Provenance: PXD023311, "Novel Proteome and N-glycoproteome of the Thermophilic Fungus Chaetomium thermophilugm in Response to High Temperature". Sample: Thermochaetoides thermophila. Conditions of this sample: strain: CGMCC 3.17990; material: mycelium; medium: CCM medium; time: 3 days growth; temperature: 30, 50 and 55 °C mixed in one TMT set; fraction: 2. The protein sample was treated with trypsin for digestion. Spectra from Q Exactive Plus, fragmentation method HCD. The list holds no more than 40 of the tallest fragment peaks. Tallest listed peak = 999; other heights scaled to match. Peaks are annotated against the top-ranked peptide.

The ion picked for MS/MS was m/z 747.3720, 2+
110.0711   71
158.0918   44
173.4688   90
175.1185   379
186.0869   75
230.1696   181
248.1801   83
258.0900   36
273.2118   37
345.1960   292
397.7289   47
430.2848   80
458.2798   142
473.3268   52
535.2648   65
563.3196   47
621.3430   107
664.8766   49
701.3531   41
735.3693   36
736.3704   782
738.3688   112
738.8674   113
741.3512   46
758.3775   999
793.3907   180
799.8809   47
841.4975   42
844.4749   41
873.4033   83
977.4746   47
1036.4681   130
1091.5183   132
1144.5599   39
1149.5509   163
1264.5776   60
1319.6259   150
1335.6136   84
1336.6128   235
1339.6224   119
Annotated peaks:
y1: 175.1185
y6: 701.3531
y7: 758.3775
y8: 873.4033
y9: 1036.4681
y10: 1149.5509
b1: 345.1960
b2: 458.2798
b3: 621.3430
b4: 736.3704
b5: 793.3907
b7: 977.4746
b8: 1091.5183
b10: 1319.6259
y1-NH3: 158.0918
y7-NH3: 741.3512
a2: 430.2848
parent-H2O++: 738.3688
parent-NH3++: 738.8674
intact tag: 230.1696
Ranked matches: {"(+229.16)-DIYDGPSNIDR": 0.99}
Modifications: a TMT 6/10/11-plex tag on the N-terminus | Calculated monoisotopic mass: 1492.7361 Da | Error: -4.4 ppm | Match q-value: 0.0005 | Taxon: Chaetomium thermophilum | Precursor neutral mass: 1492.729 Da